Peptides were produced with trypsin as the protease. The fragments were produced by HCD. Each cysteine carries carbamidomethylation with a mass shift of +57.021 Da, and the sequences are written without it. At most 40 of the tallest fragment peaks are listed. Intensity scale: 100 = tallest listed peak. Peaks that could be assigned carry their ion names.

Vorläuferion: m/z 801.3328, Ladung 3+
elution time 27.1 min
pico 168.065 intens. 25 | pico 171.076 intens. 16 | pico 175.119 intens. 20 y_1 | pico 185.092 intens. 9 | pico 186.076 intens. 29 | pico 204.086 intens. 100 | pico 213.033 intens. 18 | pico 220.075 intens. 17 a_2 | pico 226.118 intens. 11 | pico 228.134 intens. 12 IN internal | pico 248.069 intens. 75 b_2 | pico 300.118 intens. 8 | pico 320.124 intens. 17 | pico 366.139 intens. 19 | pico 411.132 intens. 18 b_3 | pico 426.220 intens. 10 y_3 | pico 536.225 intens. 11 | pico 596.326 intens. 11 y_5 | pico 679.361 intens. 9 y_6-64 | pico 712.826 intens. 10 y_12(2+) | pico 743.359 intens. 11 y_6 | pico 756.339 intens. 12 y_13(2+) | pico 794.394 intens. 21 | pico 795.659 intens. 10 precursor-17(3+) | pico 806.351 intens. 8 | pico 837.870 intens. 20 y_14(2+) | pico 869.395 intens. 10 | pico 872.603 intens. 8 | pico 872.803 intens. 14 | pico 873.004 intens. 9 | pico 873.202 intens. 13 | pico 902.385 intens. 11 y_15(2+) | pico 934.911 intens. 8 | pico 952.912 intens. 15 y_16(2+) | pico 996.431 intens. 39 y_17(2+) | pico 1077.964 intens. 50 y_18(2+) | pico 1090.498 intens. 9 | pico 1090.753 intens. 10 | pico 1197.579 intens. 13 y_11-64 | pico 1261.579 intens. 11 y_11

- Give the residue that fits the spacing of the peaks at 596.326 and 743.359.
  With a residue mass of 147.035, methionine (M) with oxidation matches the gap of 147.033.

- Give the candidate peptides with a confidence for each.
  SCYSTEYSYGTCTVM(ox)GINHR
Certainty: 99%

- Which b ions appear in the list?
  b2 and b3.

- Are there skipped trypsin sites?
  None were missed.